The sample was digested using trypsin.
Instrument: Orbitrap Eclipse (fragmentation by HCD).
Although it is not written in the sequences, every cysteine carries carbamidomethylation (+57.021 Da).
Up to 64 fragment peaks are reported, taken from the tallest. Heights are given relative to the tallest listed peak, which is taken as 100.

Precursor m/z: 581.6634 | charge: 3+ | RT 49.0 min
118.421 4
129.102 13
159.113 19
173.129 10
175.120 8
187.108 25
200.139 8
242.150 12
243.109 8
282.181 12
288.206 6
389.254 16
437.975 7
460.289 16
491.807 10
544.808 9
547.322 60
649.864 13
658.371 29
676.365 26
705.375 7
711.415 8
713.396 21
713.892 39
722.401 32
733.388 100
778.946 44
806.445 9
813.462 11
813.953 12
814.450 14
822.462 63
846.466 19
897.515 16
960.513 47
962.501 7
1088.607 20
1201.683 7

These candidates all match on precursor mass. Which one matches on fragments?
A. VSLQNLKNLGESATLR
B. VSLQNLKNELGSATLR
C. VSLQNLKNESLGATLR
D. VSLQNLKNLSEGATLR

A. Matched ions (b and y): 18 for A, 16 for B, 15 for C and 16 for D.

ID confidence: high, 99%
Fragment ions:
- y7, 733.388
- y15++, 822.462
- y5, 547.322
- y9, 960.513
- y14++, 778.946
- y13-NH3++, 713.892
- y13++, 722.401
- y12++, 658.371
- y6, 676.365
- b2, 187.108
- y13-H2O++, 713.396
- y10, 1088.607
- a2, 159.113
- y8, 846.466
- y3, 389.254
- b8, 897.515
- y4, 460.289
- y15-NH3++ M+1, 814.450
- y12-NH3++, 649.864
- internal-LQ, 242.150
- b3-H2O, 282.181
- y15-NH3++, 813.953
- y15-H2O++, 813.462
- y10++, 544.808
- internal-QN, 243.109
- y1, 175.120
- y11, 1201.683
- y2, 288.206